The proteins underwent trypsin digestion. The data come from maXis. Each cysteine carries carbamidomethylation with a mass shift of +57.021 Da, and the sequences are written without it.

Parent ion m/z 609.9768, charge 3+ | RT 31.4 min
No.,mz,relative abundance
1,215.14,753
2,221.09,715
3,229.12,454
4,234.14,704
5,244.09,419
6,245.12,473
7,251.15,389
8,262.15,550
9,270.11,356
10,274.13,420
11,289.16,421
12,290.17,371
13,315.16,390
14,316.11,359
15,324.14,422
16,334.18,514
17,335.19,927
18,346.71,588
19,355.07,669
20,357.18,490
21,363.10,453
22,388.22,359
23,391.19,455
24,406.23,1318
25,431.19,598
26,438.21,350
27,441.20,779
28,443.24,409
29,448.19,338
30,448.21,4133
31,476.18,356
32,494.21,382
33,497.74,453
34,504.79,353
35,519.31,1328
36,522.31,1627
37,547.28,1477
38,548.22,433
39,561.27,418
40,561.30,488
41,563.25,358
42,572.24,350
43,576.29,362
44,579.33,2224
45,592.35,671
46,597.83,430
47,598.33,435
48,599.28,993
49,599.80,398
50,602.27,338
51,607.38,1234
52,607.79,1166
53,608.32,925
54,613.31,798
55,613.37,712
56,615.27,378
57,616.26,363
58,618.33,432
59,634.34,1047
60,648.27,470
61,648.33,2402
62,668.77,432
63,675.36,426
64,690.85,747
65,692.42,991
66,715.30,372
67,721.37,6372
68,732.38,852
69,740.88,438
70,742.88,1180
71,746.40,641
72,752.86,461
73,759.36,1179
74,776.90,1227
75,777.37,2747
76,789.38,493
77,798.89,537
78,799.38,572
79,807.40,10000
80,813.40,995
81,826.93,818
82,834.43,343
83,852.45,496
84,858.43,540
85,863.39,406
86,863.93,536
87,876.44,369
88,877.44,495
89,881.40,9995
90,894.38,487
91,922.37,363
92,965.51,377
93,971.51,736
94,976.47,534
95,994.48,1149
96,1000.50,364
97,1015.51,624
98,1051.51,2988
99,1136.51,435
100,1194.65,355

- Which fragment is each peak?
  522.31 y4, 579.33 y5, 290.17 y5++, 692.42 y6, 346.71 y6++, 852.45 y7, 1015.51 y8, 742.88 y12++, 807.40 y13++, 863.93 y14++, 576.29 y14+++, 215.14 b2, 813.40 b7, 976.47 b8, 1136.51 b9, 798.89 y13-NH3++, 494.21 internal YCLG

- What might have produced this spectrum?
  TIETRPDYCLGPHLR
Probability correct: 0.99